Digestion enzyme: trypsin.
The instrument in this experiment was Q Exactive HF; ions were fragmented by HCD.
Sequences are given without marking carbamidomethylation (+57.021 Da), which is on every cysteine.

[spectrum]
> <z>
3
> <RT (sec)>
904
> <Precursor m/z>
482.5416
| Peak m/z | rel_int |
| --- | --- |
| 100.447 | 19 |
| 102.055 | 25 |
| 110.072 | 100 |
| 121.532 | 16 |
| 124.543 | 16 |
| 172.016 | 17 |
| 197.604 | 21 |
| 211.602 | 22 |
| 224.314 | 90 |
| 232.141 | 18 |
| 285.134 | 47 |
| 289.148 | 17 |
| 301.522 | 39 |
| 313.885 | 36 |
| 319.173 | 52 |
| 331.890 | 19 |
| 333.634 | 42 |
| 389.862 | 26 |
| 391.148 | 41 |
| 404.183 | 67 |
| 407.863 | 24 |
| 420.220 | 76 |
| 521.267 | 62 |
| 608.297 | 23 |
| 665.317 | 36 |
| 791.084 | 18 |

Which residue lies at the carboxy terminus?
R, that is, arginine.

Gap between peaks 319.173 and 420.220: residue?
The distance between the peaks is 101.047, which fits the residue mass of threonine (T), 101.048.

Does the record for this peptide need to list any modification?
No reportable modification.

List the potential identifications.
HFHEDDGSTTSGR (prob. 99%)

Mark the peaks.
* 102.055 = imm E
* 110.072 = imm H
* 211.602 = b3++
* 232.141 = y2
* 285.134 = b2
* 319.173 = y3
* 333.634 = b5++
* 391.148 = b6++
* 404.183 = b3-H2O
* 420.220 = y4
* 521.267 = y5
* 608.297 = y6
* 665.317 = y7

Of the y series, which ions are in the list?
y2, y3, y4, y5, y6 and y7.